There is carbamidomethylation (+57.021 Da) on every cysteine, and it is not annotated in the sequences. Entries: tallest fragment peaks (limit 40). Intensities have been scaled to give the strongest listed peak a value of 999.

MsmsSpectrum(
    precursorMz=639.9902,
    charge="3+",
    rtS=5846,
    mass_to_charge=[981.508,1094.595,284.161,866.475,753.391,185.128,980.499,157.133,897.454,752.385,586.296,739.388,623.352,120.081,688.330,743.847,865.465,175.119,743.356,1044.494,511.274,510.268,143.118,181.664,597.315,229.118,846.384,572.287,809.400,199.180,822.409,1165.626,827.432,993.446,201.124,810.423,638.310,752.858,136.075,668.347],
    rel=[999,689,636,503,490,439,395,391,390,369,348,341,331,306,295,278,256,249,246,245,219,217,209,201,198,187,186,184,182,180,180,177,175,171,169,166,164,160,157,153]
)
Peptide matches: {"STLLQTMVM(ox)SAAATHSPR": 0.98}
PTMs: oxidation on M9; Calculated mass: 1916.9448 Da; Precursor error: +2.1 ppm; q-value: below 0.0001; Taxon: Mycobacterium tuberculosis; Precursor neutral mass: 1916.949 Da; Order taken from the database: S1-Q5, T6-M7, T14-P17
Assignments:
284.16 b3-H2O
980.50 y10-CH4SO
897.45 y9
739.39 y7
688.33 y13(2+)
743.85 y14-NH3(2+)
175.12 y1
743.36 y14-H2O(2+)
1044.49 y10
597.32 y5
572.29 y11(2+)
810.42 y8
668.35 y6

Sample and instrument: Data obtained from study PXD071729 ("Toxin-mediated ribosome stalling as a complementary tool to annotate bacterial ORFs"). Sample: Mycobacterium tuberculosis H37Rv. Protease for the digest: trypsin. Acquisition instrument: Orbitrap Eclipse.